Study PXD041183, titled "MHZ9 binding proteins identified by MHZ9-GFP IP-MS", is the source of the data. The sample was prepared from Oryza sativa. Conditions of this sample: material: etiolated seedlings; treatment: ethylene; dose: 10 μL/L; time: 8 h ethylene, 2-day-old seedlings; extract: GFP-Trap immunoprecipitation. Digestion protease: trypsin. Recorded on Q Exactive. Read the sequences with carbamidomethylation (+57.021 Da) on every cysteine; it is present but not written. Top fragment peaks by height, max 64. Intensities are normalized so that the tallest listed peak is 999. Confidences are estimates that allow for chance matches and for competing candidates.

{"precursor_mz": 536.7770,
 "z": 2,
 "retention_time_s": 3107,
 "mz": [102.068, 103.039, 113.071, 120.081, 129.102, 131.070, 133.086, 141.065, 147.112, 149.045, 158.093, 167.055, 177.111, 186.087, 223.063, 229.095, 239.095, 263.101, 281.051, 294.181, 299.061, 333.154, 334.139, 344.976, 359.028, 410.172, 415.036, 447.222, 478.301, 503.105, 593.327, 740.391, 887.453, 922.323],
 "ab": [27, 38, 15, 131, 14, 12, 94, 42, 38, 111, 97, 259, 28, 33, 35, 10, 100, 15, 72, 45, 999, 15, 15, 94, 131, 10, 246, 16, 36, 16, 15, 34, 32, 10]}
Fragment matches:
Imm-F	120.081
y1-18	129.102
y1	147.112
a2	158.093
b2	186.087
y2	294.181
b3	333.154
y4	478.301
y5	593.327
y6	740.391
y7	887.453
Possible identities:
- NAFFDALFK | very strong, 99%
Share of listed intensity explained: 17%; Backbone bonds with an ion: 6 of 8; Measured neutral mass: 1071.539 Da